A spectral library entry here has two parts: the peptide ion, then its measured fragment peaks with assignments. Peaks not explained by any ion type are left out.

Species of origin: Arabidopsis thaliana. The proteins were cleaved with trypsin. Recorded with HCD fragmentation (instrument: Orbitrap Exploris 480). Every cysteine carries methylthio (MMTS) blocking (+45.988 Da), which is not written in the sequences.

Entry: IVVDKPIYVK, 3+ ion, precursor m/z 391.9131
129.103 100 y1-H2O
130.087 28 y1-NH3
136.076 16 imm Y
147.113 47 y1
171.150 40 VV-CO internal
183.150 9 PI-CO internal
185.165 95 a2
187.108 9 VD-CO internal
199.145 10 VV internal
211.145 18 PI internal
213.160 20 b2
215.104 8 VD internal
228.171 3 y2-H2O
244.130 25 DK internal
246.182 14 y2
310.195 6 y5++
314.172 3 VVD internal
365.730 5 y6-NH3++
374.208 32 PIY internal
374.243 18 y6++
409.246 24 y3
431.757 17 y7++
454.267 3 DKPI internal
472.285 3 y8-H2O++
472.786 3 y8-H2O++ M+1
473.277 16 PIYV internal
481.291 27 y8++
502.303 4 KPIY internal
522.331 6 y4
530.826 14 y9++
619.383 94 y5
652.402 5 b6
747.479 26 y6
862.506 49 y7
961.576 9 y8
How sure: 0.99

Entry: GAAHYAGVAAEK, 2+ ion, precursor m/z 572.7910
129.066 19 b2
129.103 46 y1-H2O
130.087 37 y1-NH3
143.082 5 AA internal
147.113 58 y1
181.109 14 AH-CO internal
200.104 5 b3
201.087 6 AE internal
209.104 20 AH internal
228.135 4 AGV internal
258.146 32 y2-H2O
273.135 9 HY-CO internal
276.156 26 y2
299.172 7 AGVA internal
301.130 15 HY internal
309.168 49 a4
337.163 49 b4
347.194 25 y3
372.168 8 AHY internal
391.197 4 YAGV internal
399.699 5 b9++
418.231 24 y4
464.239 3 y9-H2O++
472.231 25 a5
473.244 68 y9++
500.226 30 b5
508.763 16 y10++
517.301 5 y5
544.281 6 y11++
563.788 5 prec-H2O++
628.285 18 b7
645.358 62 y7
709.345 3 b8-H2O
727.354 40 b8
790.409 4 y8-H2O
798.391 43 b9
808.422 100 y8
841.434 4 a10
869.429 26 b10
945.483 18 y9
998.471 12 b11
1016.513 4 y10
How sure: 0.99